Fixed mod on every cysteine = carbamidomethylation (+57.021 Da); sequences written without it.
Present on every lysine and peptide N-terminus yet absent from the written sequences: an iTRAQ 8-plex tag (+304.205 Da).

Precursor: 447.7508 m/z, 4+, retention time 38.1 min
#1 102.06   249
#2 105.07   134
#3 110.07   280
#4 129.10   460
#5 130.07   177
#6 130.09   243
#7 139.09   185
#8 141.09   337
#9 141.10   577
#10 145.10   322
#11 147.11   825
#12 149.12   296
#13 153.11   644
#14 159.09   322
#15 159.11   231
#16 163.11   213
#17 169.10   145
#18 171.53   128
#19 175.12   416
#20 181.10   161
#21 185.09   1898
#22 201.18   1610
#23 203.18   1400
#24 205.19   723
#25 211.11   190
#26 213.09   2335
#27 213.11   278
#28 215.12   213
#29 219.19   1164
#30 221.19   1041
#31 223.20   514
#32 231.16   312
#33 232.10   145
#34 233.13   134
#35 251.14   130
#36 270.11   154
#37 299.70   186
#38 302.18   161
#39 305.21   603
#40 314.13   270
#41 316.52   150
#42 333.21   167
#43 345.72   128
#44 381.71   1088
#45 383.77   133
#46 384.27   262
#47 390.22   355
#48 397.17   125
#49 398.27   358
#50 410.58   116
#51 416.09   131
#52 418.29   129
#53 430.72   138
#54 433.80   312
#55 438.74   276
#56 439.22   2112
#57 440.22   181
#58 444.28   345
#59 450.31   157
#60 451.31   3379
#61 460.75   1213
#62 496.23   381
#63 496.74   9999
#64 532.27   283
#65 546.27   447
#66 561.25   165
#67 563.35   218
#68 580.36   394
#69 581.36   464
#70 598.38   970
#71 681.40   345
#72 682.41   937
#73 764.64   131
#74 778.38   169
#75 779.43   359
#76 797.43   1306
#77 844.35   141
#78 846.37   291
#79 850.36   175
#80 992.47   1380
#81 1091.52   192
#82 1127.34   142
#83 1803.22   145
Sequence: RWDDDVVFK
Estimated confidence: very strong, 99%
Modifications: only the fixed ones | Chemical formula: C68[13C]14H126N20[15N]2O22 | Precursor mass error: -4.8 ppm | Matched intensity: 41% | Neutral mass: 1786.974 Da | Residues whose order the peaks leave open: W2-D3
Annotated peaks: 159.09 [immonium W] | 231.16 [b1^2] | 299.70 [y2^2] | 381.71 [b3^2] | 439.22 [b4^2] | 451.31 [y1] | 496.74 [b5^2] | 546.27 [b6^2] | 581.36 [y2-17] | 598.38 [y2] | 992.47 [b5]

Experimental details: Source species: Capra hircus. Experimental condition: strain: Anhui white goat; material: ovary; itraq mix: prepubertal and pubertal ovaries. The protease here was trypsin. Instrument | Q Exactive HF.